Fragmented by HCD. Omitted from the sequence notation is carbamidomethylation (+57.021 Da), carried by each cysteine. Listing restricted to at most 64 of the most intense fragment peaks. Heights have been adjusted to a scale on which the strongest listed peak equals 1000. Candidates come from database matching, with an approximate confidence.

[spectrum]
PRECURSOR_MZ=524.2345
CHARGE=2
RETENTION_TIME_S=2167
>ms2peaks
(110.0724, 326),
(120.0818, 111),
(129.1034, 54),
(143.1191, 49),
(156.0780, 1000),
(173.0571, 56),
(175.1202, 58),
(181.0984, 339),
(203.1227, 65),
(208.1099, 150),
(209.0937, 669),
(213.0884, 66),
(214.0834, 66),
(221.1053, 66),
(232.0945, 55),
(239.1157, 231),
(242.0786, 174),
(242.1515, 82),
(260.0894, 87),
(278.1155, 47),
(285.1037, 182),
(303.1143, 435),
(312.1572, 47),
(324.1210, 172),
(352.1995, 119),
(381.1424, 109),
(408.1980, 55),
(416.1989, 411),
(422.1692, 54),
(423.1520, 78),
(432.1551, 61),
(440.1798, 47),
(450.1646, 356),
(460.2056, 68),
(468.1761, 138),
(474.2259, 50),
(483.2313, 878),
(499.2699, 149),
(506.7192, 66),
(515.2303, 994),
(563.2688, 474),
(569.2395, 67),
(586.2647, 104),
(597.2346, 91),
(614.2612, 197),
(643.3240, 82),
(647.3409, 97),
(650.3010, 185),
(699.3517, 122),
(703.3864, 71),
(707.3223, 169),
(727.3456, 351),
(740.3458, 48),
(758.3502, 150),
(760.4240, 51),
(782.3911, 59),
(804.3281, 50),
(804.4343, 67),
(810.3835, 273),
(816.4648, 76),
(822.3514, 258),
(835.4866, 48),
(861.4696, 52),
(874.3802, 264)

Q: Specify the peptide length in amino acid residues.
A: Number of residues: 9.

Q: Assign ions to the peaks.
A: y1 = 156.0780; p-H2O^2 = 515.2303; b2-NH3 = 209.0937; y4 = 563.2688; y2 = 303.1143; y3 = 416.1989; b7-H2O = 727.3456; imm. H = 110.0724; b8-H2O = 874.3802; y7 = 822.3514; y2-CH4SO = 239.1157; b6-H2O = 614.2612; y5 = 650.3010; y2-H2O = 285.1037; DGS-H2O internal = 242.0786; b3-NH3 = 324.1210; y6 = 707.3223; b2-H2O = 208.1099; y7-CH4SO = 758.3502; y4-CH4SO = 499.2699; b5-NH3 = 468.1761; y3-CH4SO = 352.1995; imm. F = 120.0818; b4-NH3 = 381.1424; DGS internal = 260.0894; y6-CH4SO = 643.3240; y8^2 = 460.2056; PD internal = 213.0884; DG internal = 173.0571; FLM(ox) internal = 408.1980

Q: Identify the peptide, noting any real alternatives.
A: QPDGSFLM(ox)H
Estimated probability: 0.99

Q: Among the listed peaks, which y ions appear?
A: y1, y2, y3, y4, y5, y6, y7 and y8.